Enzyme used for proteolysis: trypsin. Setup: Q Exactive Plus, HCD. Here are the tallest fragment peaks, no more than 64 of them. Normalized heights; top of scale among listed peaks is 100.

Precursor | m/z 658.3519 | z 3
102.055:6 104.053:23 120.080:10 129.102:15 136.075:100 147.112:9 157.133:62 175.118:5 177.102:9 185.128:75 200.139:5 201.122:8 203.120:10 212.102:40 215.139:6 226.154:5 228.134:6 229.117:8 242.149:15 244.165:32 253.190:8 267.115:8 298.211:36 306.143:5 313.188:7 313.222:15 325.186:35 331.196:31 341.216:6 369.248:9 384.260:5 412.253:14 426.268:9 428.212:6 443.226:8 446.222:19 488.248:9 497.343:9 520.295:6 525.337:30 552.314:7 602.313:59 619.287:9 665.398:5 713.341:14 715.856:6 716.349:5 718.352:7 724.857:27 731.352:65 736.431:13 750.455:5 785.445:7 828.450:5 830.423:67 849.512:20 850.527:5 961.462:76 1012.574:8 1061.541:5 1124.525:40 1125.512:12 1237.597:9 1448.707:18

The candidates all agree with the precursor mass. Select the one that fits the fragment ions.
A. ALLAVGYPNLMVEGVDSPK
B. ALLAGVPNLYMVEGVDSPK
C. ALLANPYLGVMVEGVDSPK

Best fit: B
Matches among the b and y ions: 16 for A, 20 for B and 12 for C.

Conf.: confident, 99%
Matched peaks: imm(E) (102.055), imm(M) (104.053), y(1)-H2O (129.102), imm(Y) (136.075), y(1) (147.112), a(2) (157.133), b(2) (185.128), int(NL-CO) (200.139), int(VE-CO) (201.122), int(PN) (212.102), y(2)-H2O (226.154), int(NL) (228.134), int(VE) (229.117), int(LAG) (242.149), y(2) (244.165), b(3) (298.211), y(3)-H2O (313.188), int(PNL) (325.186), y(3) (331.196), int(LAGV) (341.216), b(4) (369.248), b(5) (426.268), y(4)-H2O (428.212), y(4) (446.222), int(PNLY) (488.248), a(6) (497.343), b(6) (525.337), y(6) (602.313), int(PNLYM) (619.287), y(7)-H2O (713.341), y(13)-H2O^2+ (715.856), y(13)-NH3^2+ (716.349), int(PNLYMV) (718.352), y(13)^2+ (724.857), y(7) (731.352), b(8) (736.431), y(8) (830.423), b(9) (849.512), y(9) (961.462), b(10) (1012.574), y(10) (1124.525), y(11) (1237.597), y(13) (1448.707)